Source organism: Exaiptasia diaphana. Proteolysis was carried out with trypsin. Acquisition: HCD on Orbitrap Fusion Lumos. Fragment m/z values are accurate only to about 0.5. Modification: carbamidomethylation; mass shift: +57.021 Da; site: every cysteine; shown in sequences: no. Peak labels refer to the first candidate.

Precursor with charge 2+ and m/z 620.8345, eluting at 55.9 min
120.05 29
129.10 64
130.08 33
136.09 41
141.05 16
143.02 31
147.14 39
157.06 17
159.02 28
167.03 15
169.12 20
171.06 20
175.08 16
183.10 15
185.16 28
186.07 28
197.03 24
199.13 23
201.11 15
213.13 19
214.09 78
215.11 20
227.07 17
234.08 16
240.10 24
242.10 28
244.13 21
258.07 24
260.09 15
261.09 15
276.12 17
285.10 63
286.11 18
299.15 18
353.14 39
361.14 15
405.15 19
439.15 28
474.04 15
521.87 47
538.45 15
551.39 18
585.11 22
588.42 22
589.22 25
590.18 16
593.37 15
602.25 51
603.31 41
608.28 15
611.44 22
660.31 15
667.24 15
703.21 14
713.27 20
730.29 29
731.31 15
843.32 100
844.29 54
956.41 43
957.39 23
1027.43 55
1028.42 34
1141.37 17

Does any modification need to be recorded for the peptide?
No, there is none to report.

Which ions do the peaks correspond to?
y6 843.32; b2 214.09; y1-H2O 129.10; b3 285.10; y8 1027.43; y6 13C 844.29; y4 602.25; y7 956.41; imm(Y) 136.09; y1 147.14; y8 13C 1028.42; y5 730.29; a2 186.07; y3 439.15; b2-NH3 197.03; y2-H2O 258.07; y7 13C 957.39; y5-NH3 713.27; y2 276.12; y5 13C 731.31

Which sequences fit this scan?
VNAILQYYEK [0.99]

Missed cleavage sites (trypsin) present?
None.

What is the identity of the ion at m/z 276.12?
The ion y2 gives the peak at m/z 276.12; it corresponds to the last 2 residues (EK), charge 1+.